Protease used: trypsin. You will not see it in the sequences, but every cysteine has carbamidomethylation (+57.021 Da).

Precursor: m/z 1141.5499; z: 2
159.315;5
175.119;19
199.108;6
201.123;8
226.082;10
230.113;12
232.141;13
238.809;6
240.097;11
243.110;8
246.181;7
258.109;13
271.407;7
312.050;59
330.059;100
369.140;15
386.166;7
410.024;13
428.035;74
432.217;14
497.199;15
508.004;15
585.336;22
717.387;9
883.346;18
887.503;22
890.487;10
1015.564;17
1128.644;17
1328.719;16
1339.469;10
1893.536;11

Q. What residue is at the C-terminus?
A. R, arginine.

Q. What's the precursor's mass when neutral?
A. 2281.085 Da, obtained as 2 × (m/z − 1.00728).

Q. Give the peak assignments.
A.
ion	m/z
y1	175.119
y2	232.141
int AEG-18	240.097
int AEG	258.109
b3	369.140
int EQQ	386.166
y4	432.217
b4	497.199
y7	717.387
b7	883.346
y9	887.503
y10	1015.564
y11	1128.644
y13	1328.719

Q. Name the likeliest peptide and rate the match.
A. (-17.03)-QEQQEQEAAELQAVTAIAEGR
Confidence: confident
Lower-ranked matches: none close

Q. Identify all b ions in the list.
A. b3, b4 and b7.